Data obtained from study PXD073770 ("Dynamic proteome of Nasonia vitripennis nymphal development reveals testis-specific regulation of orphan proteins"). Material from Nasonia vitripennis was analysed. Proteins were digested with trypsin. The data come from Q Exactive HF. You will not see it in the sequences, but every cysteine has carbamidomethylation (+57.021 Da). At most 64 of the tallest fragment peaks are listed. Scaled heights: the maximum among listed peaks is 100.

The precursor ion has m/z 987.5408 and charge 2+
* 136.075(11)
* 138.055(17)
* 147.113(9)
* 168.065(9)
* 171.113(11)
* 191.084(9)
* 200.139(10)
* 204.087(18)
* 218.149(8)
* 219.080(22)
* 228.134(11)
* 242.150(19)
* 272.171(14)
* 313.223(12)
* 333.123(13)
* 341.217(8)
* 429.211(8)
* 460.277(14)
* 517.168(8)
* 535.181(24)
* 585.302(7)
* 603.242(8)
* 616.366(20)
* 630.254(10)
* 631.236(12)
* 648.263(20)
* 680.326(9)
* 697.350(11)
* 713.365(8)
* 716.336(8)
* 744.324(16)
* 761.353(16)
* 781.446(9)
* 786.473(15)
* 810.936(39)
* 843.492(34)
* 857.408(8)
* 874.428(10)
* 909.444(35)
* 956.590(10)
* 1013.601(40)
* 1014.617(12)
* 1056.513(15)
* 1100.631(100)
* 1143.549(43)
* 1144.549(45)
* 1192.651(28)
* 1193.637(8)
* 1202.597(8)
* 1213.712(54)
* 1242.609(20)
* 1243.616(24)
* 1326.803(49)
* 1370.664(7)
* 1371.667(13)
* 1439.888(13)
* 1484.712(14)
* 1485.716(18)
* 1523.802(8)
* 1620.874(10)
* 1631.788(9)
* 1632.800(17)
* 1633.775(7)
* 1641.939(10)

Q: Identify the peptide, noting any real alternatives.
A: M[Oxidation]ANSDILISGLGGLGVEIAK
Conf.: 0.90

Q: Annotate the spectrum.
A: 147.113 -> y1; 171.113 -> GL internal; 191.084 -> a2; 200.139 -> y2-H2O; 218.149 -> y2; 219.080 -> b2; 228.134 -> GLG internal; 313.223 -> y3-H2O; 333.123 -> b3; 341.217 -> LGGL internal; 460.277 -> y4; 517.168 -> b5-H2O; 535.181 -> b5; 616.366 -> y6; 630.254 -> b6-H2O; 631.236 -> b6-NH3; 648.263 -> b6; 697.350 -> b7-CH4SO; 744.324 -> b7-NH3; 761.353 -> b7; 786.473 -> y8; 843.492 -> y9; 857.408 -> b8-NH3; 874.428 -> b8; 1013.601 -> y11; 1100.631 -> y12; 1213.712 -> y13; 1326.803 -> y14; 1439.888 -> y15; 1641.939 -> y17

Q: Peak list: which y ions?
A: y1, y2, y4, y6, y8, y9, y11, y12, y13, y14, y15 and y17.